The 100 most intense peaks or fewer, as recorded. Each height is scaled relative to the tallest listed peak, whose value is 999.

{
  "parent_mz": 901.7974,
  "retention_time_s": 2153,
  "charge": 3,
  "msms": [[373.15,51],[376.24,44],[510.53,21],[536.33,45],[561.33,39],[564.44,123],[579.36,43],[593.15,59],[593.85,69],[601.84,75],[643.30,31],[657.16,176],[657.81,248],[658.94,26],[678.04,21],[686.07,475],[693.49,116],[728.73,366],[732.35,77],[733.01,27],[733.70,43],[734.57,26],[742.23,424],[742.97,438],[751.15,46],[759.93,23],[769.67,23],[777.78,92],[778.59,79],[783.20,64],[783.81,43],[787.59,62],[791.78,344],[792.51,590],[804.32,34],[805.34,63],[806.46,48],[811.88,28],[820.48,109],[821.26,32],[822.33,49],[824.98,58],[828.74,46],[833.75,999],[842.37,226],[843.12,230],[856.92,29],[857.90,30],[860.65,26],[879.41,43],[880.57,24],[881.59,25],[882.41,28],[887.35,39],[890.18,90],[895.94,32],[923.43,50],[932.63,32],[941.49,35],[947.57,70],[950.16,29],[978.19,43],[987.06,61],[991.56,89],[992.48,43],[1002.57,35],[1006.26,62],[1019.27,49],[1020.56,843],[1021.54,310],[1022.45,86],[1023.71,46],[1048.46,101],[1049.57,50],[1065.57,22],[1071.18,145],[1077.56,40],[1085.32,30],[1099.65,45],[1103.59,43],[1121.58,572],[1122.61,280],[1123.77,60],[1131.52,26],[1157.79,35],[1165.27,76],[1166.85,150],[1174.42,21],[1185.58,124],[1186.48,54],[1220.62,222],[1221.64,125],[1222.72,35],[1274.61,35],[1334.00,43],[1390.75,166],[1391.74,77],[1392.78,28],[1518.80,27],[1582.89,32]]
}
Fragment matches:
- 376.24: y1 +K(+229.16)
- 564.44: y3 +GM
- 693.49: y4 +E
- 923.43: y6 +TE
- 1020.56: y7 +P
- 1121.58: y8 +T
- 1220.62: y9 +V
- 1390.75: y11 +GL
- 1518.80: y12 +Q
- 759.93: y12++
- 856.92: y14++ +GH
- 950.16: y15++ +W
- 1023.71: y16++ +F
- 991.56: b5
- 1048.46: b6 +G
- 1185.58: b7 +H
- 657.81: b8++ +Q
- 686.07: b9++ +G
- 742.23: b10++ +L
- 1582.89: b11 +V
- 791.78: b11++
- 842.37: b12++ +T
- 1103.59: y8-H2O
- 992.48: b5 iso1
- 1021.54: y7 iso1
- 1049.57: b6 iso1
- 1122.61: y8 iso1
- 1186.48: b7 iso1
- 1221.64: y9 iso1
- 1391.74: y11 iso1
Best candidate: (+229.16)-QNWFWGHQGLVTPTEEGMK(+229.16)
Est. probability: 99%
PTMs: a TMT 6/10/11-plex tag on the N-terminus and a TMT 6/10/11-plex tag on K19
Chemical formula: C118[13C]8H185N29[15N]2O33S
Cleavages seen: 14 of 18
Species: Homo sapiens
Observed mass: 2702.370 Da

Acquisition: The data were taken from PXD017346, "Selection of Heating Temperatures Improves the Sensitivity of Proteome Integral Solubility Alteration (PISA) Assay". Species: Homo sapiens. The study evaluates how the choice of heating temperatures affects the sensitivity of the proteome integral solubility alteration (PISA) thermal shift assay. Human cell line lysate was treated with a ligand (here 10 mM NAD) or control, heated at selected temperatures (52 and 54 °C), and the soluble fractions were compared by TMT-based quantitative proteomics. Recorded for this sample: material: cell line lysate. The sample was digested using trypsin. How were the spectra acquired? On Orbitrap Fusion, using CID. Fragment m/z values are accurate only to about 0.5.